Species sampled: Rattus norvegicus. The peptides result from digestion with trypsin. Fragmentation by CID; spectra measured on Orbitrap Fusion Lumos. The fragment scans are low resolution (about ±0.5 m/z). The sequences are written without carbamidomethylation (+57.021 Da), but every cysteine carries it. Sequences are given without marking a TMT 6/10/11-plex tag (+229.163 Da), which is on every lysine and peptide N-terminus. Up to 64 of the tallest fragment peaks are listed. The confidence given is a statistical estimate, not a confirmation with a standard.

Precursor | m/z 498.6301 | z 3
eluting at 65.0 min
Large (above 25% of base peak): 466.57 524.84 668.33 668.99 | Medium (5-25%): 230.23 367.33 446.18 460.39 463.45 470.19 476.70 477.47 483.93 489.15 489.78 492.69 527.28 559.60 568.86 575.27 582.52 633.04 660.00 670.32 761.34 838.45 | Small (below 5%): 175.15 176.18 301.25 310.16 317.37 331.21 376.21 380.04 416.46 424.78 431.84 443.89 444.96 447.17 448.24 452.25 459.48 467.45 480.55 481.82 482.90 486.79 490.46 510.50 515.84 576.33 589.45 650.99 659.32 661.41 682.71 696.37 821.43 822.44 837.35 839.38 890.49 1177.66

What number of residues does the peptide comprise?
The peptide has 7 residues.

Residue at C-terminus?
Lysine, K.

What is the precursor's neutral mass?
1492.868 Da. Working: subtract the proton mass 1.00728 from the m/z, then multiply by 3.

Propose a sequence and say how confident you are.
SEEDAKK, 0.95

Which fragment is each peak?
317.37 (b1); 367.33 (y2^2); 376.21 (y1); 446.18 (b2); 447.17 (b2 13C); 460.39 (y4^2); 492.69 (precursor-H2O^3); 524.84 (y5^2); 575.27 (b3); 576.33 (b3 13C); 589.45 (y6^2); 761.34 (b5); 1177.66 (y6)

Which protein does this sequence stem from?
Phosphatidylinositol 4,5-bisphosphate 3-kinase catalytic subunit gamma isoform (Pik3cg, D3ZFJ0), residues 1060 to 1066.